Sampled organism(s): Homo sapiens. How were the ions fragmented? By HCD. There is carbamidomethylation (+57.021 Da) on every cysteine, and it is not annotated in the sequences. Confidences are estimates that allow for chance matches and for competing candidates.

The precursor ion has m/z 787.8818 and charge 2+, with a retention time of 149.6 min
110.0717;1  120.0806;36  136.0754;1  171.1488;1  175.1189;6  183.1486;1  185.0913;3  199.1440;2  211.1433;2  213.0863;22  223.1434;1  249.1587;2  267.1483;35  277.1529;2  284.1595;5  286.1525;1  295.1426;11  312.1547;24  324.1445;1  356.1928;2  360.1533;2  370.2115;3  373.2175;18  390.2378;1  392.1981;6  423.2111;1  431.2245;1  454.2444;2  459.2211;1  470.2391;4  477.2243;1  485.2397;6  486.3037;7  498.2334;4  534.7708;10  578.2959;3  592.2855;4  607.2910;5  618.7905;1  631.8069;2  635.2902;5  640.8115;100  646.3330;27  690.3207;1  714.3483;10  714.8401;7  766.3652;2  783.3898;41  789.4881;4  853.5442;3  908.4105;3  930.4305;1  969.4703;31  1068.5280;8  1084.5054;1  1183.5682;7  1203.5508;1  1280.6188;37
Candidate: FFPDVWHCLPTR (firm)
Calculated mass: 1573.7500 Da
Precursor error: -0.6 ppm
Bonds covered: 10 of 11
Precursor neutral mass: 1573.749 Da
Order taken from the database: P10-T11
Peak identities: H immonium (110.0717), F immonium (120.0806), y1 (175.1189), int LP-CO (183.1486), int PD-CO (185.0913), int LP (211.1433), int PD (213.0863), a2 (267.1483), int VW (286.1525), b2 (295.1426), int PDV (312.1547), int WH (324.1445), y3-NH3 (356.1928), int FPD (360.1533), y3 (373.2175), b3 (392.1981), int VWH (423.2111), int FPDV (459.2211), y7 2+ (485.2397), y4 (486.3037), int PDVW (498.2334), y8 2+ (534.7708), y9 2+ (592.2855), y10-H2O 2+ (631.8069), int PDVWH (635.2902), y10 2+ (640.8115), y5 (646.3330), y11 2+ (714.3483), y6-NH3 (766.3652), y6 (783.3898), y7 (969.4703), y8 (1068.5280), y9 (1183.5682), y10 (1280.6188)